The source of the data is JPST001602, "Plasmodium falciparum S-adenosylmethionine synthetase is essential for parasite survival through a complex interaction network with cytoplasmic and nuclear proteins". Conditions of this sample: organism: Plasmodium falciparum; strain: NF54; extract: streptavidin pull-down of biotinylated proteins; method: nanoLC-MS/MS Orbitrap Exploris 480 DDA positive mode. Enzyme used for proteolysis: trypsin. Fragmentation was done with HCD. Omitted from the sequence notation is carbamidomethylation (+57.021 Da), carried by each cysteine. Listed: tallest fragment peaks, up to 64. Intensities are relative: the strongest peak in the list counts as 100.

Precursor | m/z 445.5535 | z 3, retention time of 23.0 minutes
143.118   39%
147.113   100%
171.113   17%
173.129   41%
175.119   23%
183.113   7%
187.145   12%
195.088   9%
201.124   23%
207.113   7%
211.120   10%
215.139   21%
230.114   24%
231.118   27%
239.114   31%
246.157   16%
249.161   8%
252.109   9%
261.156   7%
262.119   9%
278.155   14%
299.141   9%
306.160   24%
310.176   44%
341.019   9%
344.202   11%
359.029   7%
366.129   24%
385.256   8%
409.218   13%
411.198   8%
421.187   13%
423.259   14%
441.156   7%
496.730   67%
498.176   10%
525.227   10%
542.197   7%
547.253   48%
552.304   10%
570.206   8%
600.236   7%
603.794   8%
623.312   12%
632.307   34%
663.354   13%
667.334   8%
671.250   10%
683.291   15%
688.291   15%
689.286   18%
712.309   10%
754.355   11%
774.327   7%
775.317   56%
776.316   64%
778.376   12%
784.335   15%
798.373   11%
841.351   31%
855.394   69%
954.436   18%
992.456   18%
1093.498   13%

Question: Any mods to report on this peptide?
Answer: No, nothing to report.

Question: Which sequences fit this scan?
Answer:
* AGITHGMDELYK | 99%

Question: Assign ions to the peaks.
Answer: y_1 at 147.113; y_7 at 855.394; y_8^2 at 496.730; y_9^2 at 547.253; y_2 at 310.176; y_11^2 at 632.307; y_8 at 992.456; y_3 at 423.259; int(GITH) at 409.218; y_9 at 1093.498; y_6 at 798.373; y_4 at 552.304; y_10^2 at 603.794; y_5 at 667.334; int(HGMD) at 441.156

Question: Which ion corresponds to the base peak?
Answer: The signal at m/z 147.113 corresponds to y_1, namely the last residue (K), charge 1+.

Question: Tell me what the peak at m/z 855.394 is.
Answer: The peak at m/z 855.394 is assigned to y_7, which represents the last 7 residues (GMDELYK), charge 1+.

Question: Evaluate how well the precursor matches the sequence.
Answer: That is an error of +3.8 ppm, since the calculated m/z is 445.5518.

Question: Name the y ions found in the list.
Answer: y1, y2, y3, y4, y5, y6, y7, y8, y9, y10 and y11.